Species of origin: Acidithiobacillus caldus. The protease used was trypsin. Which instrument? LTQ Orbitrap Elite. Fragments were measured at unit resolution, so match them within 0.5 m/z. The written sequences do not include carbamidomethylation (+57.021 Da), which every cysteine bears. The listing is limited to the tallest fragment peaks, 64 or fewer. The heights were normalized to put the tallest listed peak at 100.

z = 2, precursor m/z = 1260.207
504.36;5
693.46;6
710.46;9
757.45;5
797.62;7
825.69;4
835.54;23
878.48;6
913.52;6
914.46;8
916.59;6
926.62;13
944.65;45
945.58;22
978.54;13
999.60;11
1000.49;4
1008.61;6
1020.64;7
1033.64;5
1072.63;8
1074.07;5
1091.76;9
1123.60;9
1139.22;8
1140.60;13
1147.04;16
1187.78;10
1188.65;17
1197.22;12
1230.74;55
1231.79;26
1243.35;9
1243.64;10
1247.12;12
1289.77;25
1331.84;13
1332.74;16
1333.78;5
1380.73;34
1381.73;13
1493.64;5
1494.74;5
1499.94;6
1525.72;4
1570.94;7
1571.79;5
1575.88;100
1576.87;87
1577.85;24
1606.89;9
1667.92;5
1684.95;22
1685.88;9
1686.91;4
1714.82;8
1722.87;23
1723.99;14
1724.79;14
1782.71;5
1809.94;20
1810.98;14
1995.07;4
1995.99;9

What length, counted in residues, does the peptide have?
23 residues in total.

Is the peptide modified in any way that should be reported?
Nope.

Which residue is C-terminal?
K (lysine).

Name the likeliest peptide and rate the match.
{"KVAIIGQSFPFTPIANPAYFIPK": "very strong, 99%"}

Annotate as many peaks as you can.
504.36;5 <y(4)>
693.46;6 <b(7)-NH3>
710.46;9 <b(7)>
757.45;5 <unknown>
797.62;7 <b(8)>
825.69;4 <unknown>
835.54;23 <y(7)>
878.48;6 <unknown>
913.52;6 <unknown>
914.46;8 <unknown>
916.59;6 <a(9)>
926.62;13 <b(9)-H2O>
944.65;45 <b(9)>
945.58;22 <b(9) 13C>
978.54;13 <unknown>
999.60;11 <unknown>
1000.49;4 <unknown>
1008.61;6 <b(19)(2+)>
1020.64;7 <y(9)>
1033.64;5 <unknown>
1072.63;8 <unknown>
1074.07;5 <unknown>
1091.76;9 <unknown>
1123.60;9 <unknown>
1139.22;8 <unknown>
1140.60;13 <unknown>
1147.04;16 <unknown>
1187.78;10 <unknown>
1188.65;17 <b(11)>
1197.22;12 <unknown>
1230.74;55 <y(11)>
1231.79;26 <y(11) 13C>
1243.35;9 <unknown>
1243.64;10 <unknown>
1247.12;12 <unknown>
1289.77;25 <b(12)>
1331.84;13 <y(12)>
1332.74;16 <unknown>
1333.78;5 <unknown>
1380.73;34 <unknown>
1381.73;13 <unknown>
1493.64;5 <unknown>
1494.74;5 <unknown>
1499.94;6 <b(14)>
1525.72;4 <unknown>
1570.94;7 <b(15)>
1571.79;5 <b(15) 13C>
1575.88;100 <y(14)>
1576.87;87 <y(14) 13C>
1577.85;24 <unknown>
1606.89;9 <unknown>
1667.92;5 <b(16)-NH3>
1684.95;22 <b(16)>
1685.88;9 <b(16) 13C>
1686.91;4 <unknown>
1714.82;8 <unknown>
1722.87;23 <y(15)>
1723.99;14 <y(15) 13C>
1724.79;14 <unknown>
1782.71;5 <unknown>
1809.94;20 <y(16)>
1810.98;14 <y(16) 13C>
1995.07;4 <y(18)>
1995.99;9 <unknown>

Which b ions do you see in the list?
b7, b8, b9, b11, b12, b14, b15, b16 and b19.

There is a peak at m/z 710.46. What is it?
The peak at m/z 710.46 is the ion b(7), which here means the first 7 residues (KVAIIGQ), charge 1+.